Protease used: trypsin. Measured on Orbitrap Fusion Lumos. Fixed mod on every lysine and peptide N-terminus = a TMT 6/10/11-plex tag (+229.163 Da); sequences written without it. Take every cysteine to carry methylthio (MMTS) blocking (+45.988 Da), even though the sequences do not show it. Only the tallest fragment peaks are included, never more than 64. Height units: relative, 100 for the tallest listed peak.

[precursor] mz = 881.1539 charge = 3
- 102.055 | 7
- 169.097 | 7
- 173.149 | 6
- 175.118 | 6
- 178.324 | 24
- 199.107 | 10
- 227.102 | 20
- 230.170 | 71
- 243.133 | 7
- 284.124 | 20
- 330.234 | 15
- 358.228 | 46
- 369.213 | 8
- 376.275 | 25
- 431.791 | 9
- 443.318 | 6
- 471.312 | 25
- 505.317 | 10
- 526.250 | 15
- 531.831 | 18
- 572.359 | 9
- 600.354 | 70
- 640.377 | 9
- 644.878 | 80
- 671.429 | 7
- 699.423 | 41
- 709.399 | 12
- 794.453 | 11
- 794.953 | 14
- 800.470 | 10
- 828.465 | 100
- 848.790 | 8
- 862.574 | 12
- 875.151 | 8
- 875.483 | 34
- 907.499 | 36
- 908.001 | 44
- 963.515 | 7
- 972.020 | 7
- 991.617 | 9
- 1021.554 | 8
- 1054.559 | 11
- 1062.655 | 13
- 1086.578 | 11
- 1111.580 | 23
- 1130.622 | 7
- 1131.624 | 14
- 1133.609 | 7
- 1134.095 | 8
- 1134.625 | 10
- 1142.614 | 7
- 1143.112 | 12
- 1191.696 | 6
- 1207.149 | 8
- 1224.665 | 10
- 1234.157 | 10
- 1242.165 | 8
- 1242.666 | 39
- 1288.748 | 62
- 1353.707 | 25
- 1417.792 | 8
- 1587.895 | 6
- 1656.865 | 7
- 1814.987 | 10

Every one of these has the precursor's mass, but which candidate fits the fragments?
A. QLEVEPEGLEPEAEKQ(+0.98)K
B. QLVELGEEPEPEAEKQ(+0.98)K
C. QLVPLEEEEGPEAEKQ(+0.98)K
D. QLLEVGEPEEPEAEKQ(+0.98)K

Choice A, QLEVEPEGLEPEAEKQ(+0.98)K. Tally of matched b and y ions: 27 for A, 20 for B, 15 for C and 18 for D.

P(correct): 0.99
Annotation:
| m/z | ion |
|---|---|
| 102.055 | immonium E |
| 199.107 | EP-CO internal |
| 227.102 | EP internal |
| 230.170 | whole tag |
| 243.133 | LE internal |
| 284.124 | PEG internal |
| 330.234 | a1+ |
| 358.228 | b1+ |
| 376.275 | y1+ |
| 431.791 | y3++ |
| 443.318 | a2+ |
| 471.312 | b2+ |
| 505.317 | y2+ |
| 526.250 | PEGLE internal |
| 531.831 | y5++ |
| 572.359 | a3+ |
| 600.354 | b3+ |
| 644.878 | y7++ |
| 671.429 | a4+ |
| 699.423 | b4+ |
| 709.399 | y8++ |
| 794.453 | y10++ |
| 794.953 | y10++ M+1 |
| 800.470 | a5+ |
| 828.465 | b5+ |
| 862.574 | y3+ |
| 875.151 | prec-H2O+++ |
| 875.483 | prec-NH3+++ |
| 907.499 | y12++ |
| 908.001 | y12++ M+1 |
| 963.515 | y13-NH3++ |
| 972.020 | y13++ |
| 991.617 | y4+ |
| 1021.554 | y14++ |
| 1054.559 | b7+ |
| 1062.655 | y5+ |
| 1111.580 | b8+ |
| 1134.095 | y16-NH3++ |
| 1142.614 | y16++ |
| 1143.112 | y16++ M+1 |
| 1191.696 | y6+ |
| 1224.665 | b9+ |
| 1288.748 | y7+ |
| 1353.707 | b10+ |
| 1417.792 | y8+ |
| 1587.895 | y10+ |